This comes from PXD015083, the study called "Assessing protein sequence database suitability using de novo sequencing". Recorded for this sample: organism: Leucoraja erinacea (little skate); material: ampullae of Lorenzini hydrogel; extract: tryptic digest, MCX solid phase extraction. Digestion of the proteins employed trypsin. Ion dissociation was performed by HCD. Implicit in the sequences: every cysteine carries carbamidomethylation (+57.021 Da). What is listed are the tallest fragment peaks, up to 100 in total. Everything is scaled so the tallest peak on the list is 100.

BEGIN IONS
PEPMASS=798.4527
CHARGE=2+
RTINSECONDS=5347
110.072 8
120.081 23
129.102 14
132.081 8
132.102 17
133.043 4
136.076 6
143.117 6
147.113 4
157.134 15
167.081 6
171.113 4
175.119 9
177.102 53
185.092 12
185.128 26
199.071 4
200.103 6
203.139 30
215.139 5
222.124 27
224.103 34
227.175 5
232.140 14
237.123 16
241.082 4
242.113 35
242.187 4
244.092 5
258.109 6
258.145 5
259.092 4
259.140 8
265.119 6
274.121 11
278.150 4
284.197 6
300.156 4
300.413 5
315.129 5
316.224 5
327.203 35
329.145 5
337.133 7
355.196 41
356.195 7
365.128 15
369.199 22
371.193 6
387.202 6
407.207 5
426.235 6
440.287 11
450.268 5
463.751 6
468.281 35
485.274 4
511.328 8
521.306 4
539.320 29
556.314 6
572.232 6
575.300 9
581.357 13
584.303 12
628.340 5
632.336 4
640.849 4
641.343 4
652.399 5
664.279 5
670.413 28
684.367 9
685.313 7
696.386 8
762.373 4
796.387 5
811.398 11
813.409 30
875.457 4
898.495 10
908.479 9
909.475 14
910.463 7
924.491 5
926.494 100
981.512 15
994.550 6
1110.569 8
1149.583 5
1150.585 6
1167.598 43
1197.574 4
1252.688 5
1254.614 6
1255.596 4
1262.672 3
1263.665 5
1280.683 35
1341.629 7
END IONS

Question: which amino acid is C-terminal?
L/I = leucine or isoleucine.

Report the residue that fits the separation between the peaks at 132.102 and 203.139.
A difference of 71.037 is observed; it matches alanine (A), residue mass 71.037.

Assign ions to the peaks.
132.102  y_1
203.139  y_2
316.224  y_3
670.413  y_7
242.187  b_2
485.274  b_4
556.314  b_5
684.367  b_6
813.409  b_7
407.207  b_7++
926.494  b_8
463.751  b_8++
1110.569  b_10
1167.598  b_11
584.303  b_11++
1280.683  b_12
640.849  b_12++
185.128  y_2-H2O
652.399  y_7-H2O
796.387  b_7-NH3
908.479  b_8-H2O
909.475  b_8-NH3
1149.583  b_11-H2O
575.300  b_11-H2O++
1262.672  b_12-H2O
1263.665  b_12-NH3
632.336  b_12-NH3++
898.495  a_8
1252.688  a_12
224.103  PSG-H2O internal
242.113  PSG internal
258.145  SGL internal
284.197  GLL internal
315.129  NEA internal
329.145  EAQ internal
355.196  IPSG internal
371.193  QEI internal
468.281  PSGLL internal
539.320  PSGLLA internal
1150.585  b_11-H2O M+1

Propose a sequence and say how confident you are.
KLNEAQEIPSGLLAL (0.99)

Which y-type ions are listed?
y1, y2, y3 and y7.